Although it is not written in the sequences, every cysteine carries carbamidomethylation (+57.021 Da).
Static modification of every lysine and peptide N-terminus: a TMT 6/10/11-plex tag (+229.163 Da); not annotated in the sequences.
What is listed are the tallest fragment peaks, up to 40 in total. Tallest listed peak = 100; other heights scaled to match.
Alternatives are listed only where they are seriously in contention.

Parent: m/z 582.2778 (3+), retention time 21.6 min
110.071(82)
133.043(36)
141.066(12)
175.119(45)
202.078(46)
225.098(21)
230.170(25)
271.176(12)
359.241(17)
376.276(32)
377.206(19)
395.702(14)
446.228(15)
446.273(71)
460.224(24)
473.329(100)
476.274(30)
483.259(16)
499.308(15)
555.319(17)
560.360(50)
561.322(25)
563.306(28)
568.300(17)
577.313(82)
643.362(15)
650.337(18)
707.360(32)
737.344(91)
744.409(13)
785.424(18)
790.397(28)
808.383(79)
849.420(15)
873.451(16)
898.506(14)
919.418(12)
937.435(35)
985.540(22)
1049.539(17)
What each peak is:
175.12 y1 +R
359.24 y3 +AI
446.27 y4 +S
577.31 y5 +M
737.34 y6 +C
808.38 y7 +A
377.21 b1 +M[Oxidation]
476.27 b2 +V
563.31 b3 +S
650.34 b4 +S
707.36 b5 +G
271.18 y2-NH3
919.42 y8-H2O
499.31 b3-CH4SO
643.36 b5-CH4SO
744.41 b6-CH4SO
790.40 b6-H2O
873.45 b7-CH4SO
133.04 C(cam) immonium
230.17 tag ion
First choice: M[Oxidation]VSSGTEACMSAIR [almost certain]
Molecular formula: C66[13C]4H122N19[15N]O25S3
Mass error: -2.3 ppm
Share of listed intensity explained: 54%
Cleavages seen: 11 of 13
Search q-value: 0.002
Order not fixed by the main ion series: T6-E7, A12-I13

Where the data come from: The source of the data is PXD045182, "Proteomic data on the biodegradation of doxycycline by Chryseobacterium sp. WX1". The sample analysed here came from Chryseobacterium sp. P567. Proteolysis: trypsin. Recorded with HCD fragmentation (instrument: Orbitrap Exploris 480).